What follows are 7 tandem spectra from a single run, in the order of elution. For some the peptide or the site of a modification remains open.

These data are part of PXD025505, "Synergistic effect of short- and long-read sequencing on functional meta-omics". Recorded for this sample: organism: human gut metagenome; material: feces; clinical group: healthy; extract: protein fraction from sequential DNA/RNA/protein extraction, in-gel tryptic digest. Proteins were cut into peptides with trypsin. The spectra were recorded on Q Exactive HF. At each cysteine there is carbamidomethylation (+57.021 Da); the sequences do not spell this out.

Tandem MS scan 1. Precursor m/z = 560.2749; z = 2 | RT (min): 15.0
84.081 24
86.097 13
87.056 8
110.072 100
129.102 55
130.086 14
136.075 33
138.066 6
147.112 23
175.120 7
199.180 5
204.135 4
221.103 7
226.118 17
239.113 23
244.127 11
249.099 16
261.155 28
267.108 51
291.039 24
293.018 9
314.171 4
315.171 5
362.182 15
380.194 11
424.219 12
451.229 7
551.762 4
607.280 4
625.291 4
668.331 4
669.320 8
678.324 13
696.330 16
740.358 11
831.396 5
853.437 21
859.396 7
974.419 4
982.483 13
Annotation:
  147.112 y1 +K
  261.155 y2 +N
  424.219 y3 +Y
  669.320 y6 +SSA
  740.358 y7 +A
  853.437 y8 +L
  982.483 y9 +E
  267.108 b2 +HE
  380.194 b3 +L
  451.229 b4 +A
  625.291 b6 +SS
  696.330 b7 +A
  859.396 b8 +Y
  129.102 y1-H2O
  130.086 y1-NH3
  244.127 y2-NH3
  249.099 b2-H2O
  362.182 b3-H2O
  607.280 b6-H2O
  678.324 b7-H2O
  239.113 a2
  668.331 a7
  831.396 a8
  551.762 p-NH3++
  314.171 int(ELA)
  84.081 immonium K-NH3
  86.097 immonium L/I
  87.056 immonium N
  110.072 immonium H
  136.075 immonium Y
Putative peptide: HELASSAYNK (prob. 99%)
Molecular formula: C48H74N14O17

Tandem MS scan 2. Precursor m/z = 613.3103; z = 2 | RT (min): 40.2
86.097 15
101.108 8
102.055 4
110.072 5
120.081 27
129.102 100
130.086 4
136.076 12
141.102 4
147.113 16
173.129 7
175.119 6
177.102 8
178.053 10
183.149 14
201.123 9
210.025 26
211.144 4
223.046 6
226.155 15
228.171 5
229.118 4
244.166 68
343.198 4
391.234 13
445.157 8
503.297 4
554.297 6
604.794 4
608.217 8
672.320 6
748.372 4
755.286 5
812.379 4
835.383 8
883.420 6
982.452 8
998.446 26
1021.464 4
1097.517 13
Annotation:
  147.113 y1 +K
  244.166 y2 +P
  391.234 y3 +F
  554.297 y4 +Y
  812.379 y6 +EE
  883.420 y7 +A
  998.446 y8 +D
  1097.517 y9 +V
  228.171 b2 +KV
  343.198 b3 +D
  672.320 b6 +AEE
  835.383 b7 +Y
  982.452 b8 +F
  129.102 y1-H2O
  130.086 y1-NH3
  226.155 y2-H2O
  211.144 b2-NH3
  101.108 a1
  604.794 p-NH3++
  445.157 int(DAEE)
  102.055 immonium E
  120.081 immonium F
  136.076 immonium Y
Putative peptide: KVDAEEYFPK (prob. 99%)
Molecular formula: C57H84N12O18

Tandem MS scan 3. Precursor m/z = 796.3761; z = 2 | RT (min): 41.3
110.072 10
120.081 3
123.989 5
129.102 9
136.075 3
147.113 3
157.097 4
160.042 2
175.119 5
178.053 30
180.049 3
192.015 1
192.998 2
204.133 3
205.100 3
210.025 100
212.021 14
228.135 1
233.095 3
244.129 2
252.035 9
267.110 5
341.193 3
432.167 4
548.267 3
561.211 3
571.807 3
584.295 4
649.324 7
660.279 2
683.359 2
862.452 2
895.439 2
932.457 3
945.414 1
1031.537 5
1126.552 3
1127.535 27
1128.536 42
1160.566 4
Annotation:
  147.113 y1 +K
  204.133 y2 +G
  341.193 y3 +H
  584.295 y5 +GW
  683.359 y6 +V
  157.097 b2 +GV
  244.129 b3 +S
  129.102 a2
  110.072 immonium H
  120.081 immonium F
Putative peptide: GVSFM(ox)ENQVGWHGK (prob. 90%)
Molecular formula: C70H102N20O21S

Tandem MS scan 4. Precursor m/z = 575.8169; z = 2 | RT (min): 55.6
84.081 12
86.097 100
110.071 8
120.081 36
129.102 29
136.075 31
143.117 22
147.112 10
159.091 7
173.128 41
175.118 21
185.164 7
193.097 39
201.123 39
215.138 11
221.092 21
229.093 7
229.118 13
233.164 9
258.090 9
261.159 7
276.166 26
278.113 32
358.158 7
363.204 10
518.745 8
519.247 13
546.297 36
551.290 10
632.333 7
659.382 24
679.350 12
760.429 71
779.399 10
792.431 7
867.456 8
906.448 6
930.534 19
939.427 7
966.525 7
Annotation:
  175.118 y1 +R
  546.297 y5
  659.382 y6 +L
  760.429 y7 +T
  930.534 y9 +GL
  221.092 b2 +GY
  278.113 b3 +G
  193.097 a2
  173.128 int(SL-CO)
  201.123 int(SL)
  215.138 int(LT)
  86.097 immonium L/I
  136.075 immonium Y
Putative peptide: GYGLTLGNSLR (prob. 50%) or GYGITLGNSLR (prob. 50%)
The I/L forms fit the peaks equally well.

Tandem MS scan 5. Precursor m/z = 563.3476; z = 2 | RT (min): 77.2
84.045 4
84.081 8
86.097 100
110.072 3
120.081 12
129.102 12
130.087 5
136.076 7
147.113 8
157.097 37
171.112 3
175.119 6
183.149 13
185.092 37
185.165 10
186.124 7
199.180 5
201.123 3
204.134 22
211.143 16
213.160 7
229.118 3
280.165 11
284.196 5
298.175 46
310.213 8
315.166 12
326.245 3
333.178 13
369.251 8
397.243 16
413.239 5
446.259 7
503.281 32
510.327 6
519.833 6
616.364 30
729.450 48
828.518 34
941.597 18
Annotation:
  147.113 y1 +K
  204.134 y2 +G
  333.178 y3 +E
  446.259 y4 +L
  503.281 y5 +G
  616.364 y6 +L
  729.450 y7 +L
  828.518 y8 +V
  941.597 y9 +L
  519.833 y10++ +P
  185.092 b2 +SP
  298.175 b3 +L
  397.243 b4 +V
  510.327 b5 +L
  129.102 y1-H2O
  130.087 y1-NH3
  186.124 y2-H2O
  315.166 y3-H2O
  280.165 b3-H2O
  157.097 a2
  369.251 a4
  171.112 int(LG)
  183.149 int(PL-CO)
  185.165 int(LV-CO)
  211.143 int(PL)
  213.160 int(LV)
  284.196 int(LLG)
  310.213 int(PLV)
  326.245 int(LVL)
  413.239 int(LGLE)
  84.045 immonium E-H2O
  84.081 immonium K-NH3
  86.097 immonium L/I
Putative peptide: SPLVLLGLEGK (prob. 99%)
Molecular formula: C52H92N12O15

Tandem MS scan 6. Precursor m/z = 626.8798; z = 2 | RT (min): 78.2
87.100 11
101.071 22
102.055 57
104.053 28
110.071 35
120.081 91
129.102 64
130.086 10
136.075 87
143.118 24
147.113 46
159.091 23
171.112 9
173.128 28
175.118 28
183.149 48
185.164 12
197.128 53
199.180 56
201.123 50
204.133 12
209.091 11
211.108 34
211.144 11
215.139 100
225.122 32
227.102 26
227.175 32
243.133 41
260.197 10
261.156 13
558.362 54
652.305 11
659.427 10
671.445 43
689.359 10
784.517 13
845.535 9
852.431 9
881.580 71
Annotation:
  147.113 y1 +K
  260.197 y2 +I
  558.362 y6
  671.445 y7 +L
  881.580 y9 +PL
  243.133 b2 +EI
  129.102 y1-H2O
  130.086 y1-NH3
  225.122 b2-H2O
  102.055 a1
  215.139 a2
Putative peptide: EIEPLLGAGLIK (prob. 99%)
Molecular formula: C58H101N13O17

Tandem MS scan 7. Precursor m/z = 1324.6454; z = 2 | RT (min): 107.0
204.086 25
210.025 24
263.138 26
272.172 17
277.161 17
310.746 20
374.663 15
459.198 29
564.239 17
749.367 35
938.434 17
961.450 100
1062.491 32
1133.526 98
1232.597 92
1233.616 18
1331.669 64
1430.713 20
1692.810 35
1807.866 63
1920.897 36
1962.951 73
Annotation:
  749.367 y7
  961.450 y9 +PD
  1062.491 y10 +T
  1133.526 y11 +A
  1232.597 y12 +V
  1331.669 y13 +V
  1430.713 y14 +V
  1692.810 y16 +FD
  1807.866 y17 +D
  1920.897 y18 +L
  938.434 b8-H2O
Putative peptide: IQNEGWLDFDVVVATPDMMGVVGR (prob. 90%)
Molecular formula: C117H182N30O36S2